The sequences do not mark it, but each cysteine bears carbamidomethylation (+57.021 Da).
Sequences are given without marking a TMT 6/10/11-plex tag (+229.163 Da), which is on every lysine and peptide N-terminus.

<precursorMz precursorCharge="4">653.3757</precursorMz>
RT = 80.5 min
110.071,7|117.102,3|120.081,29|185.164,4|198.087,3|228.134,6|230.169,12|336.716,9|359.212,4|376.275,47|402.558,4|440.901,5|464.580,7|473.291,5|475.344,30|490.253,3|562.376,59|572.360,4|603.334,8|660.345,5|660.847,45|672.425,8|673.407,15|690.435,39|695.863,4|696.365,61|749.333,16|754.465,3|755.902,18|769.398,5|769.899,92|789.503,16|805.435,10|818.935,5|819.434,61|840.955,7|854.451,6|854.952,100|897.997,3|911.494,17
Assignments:
376.275,y1
475.344,y2
562.376,y3
690.435,y4
789.503,y5
359.212,b1
490.253,b2
749.333,b5
603.334,b7^2+
660.847,b8^2+
696.365,b9^2+
769.899,b10^2+
819.434,b11^2+
854.952,b12^2+
911.494,b13^2+
672.425,y4-18
673.407,y4-17
336.716,y4-18^2+
228.134,int VQ
473.291,int KD
572.360,int DVK
120.081,Imm-F
230.169,whole tag
Call: EMSGDVKDAFVAIVQSVK
Certainty: 99%
Elemental formula: C108[13C]12H199N24[15N]3O34S
Theoretical neutral mass: 2609.4707 Da
Error: +1.1 ppm
Explained intensity: 87%
Bond coverage: 14 of 17
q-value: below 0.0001
Protein match: Annexin A6 (Anxa6, P14824)
Protein positions: 581-598
Species: Mus musculus
Neutral mass: 2609.474 Da
Stretches of unproven order: S3-D5, V6-K7

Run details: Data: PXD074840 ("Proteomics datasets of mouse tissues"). The biological source of the sample is Mus musculus. Protein cleavage by trypsin. Instrument: Orbitrap Exploris 240; fragmentation: HCD.